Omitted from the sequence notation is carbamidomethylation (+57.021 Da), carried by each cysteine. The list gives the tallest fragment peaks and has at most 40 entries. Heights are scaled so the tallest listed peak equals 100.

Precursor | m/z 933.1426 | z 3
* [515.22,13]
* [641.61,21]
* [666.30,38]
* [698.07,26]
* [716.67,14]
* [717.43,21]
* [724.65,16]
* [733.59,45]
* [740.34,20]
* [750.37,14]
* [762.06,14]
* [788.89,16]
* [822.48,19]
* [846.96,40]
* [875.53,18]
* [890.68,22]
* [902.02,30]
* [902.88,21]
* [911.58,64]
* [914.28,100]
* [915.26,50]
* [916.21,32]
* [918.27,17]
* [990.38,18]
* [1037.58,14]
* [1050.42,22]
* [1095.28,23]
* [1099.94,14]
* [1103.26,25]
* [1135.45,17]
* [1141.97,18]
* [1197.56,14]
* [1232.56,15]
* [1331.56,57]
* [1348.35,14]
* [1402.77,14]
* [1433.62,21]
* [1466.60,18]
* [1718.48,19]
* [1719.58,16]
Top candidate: NPNAMLVNLEEGLAPTYQDVLYQAK[+6.0201]
Reliability: 90%
Lower-ranked matches: none
Formula: C118[13C]6H195N31O40S
Precursor mass error: -1.4 ppm
Cleavages seen: 7 of 24
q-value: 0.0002
Peaks accounted for: 515.22 -> y4+, 641.61 -> b12++, 666.30 -> y11++, 733.59 -> b14++, 740.34 -> b7+, 914.28 -> b17++, 1135.45 -> y20++, 1141.97 -> b21++, 1197.56 -> a11+, 1331.56 -> y11+, 1402.77 -> y12+, 1466.60 -> b14+

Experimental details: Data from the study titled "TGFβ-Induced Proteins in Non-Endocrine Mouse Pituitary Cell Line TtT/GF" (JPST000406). Sample from Mus musculus. Recorded for this sample: strain: TtT/GF; material: cultured cells; silac mix: vehicle (light) and TGFβ (heavy); fraction: fraction 3. Protease for the digest: trypsin. The instrument in this experiment was LTQ Orbitrap. Fragment m/z values are accurate only to about 0.5.